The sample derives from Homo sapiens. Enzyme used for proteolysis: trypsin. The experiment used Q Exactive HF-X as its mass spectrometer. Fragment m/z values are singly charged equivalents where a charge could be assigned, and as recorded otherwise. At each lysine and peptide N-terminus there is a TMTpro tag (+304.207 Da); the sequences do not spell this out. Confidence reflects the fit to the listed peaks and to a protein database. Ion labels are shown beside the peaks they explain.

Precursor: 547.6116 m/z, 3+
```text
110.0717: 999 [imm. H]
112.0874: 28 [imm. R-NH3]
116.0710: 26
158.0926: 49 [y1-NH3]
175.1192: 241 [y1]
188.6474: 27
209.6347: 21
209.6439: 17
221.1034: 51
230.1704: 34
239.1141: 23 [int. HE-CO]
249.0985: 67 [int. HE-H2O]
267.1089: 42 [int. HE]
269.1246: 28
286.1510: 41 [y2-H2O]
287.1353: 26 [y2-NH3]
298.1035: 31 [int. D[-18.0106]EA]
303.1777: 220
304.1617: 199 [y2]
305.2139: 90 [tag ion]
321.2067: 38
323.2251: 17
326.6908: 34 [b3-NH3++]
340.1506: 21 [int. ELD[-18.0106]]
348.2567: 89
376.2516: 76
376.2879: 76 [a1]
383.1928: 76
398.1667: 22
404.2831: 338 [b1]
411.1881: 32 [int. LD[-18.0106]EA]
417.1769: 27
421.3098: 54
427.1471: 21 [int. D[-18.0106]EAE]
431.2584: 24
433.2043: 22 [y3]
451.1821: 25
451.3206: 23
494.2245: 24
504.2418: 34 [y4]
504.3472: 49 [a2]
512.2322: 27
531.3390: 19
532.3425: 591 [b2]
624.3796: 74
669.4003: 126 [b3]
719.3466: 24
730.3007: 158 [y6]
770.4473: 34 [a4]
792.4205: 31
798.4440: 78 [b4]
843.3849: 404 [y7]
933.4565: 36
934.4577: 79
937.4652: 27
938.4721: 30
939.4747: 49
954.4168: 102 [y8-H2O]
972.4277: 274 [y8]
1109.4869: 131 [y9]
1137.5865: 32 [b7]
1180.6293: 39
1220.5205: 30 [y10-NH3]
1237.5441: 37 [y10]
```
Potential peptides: {"VQHELD[-18.0106]EAEER": "55%", "VQHELDE[-18.0106]AEER": "35%"}
Precursor neutral mass: 1639.813 Da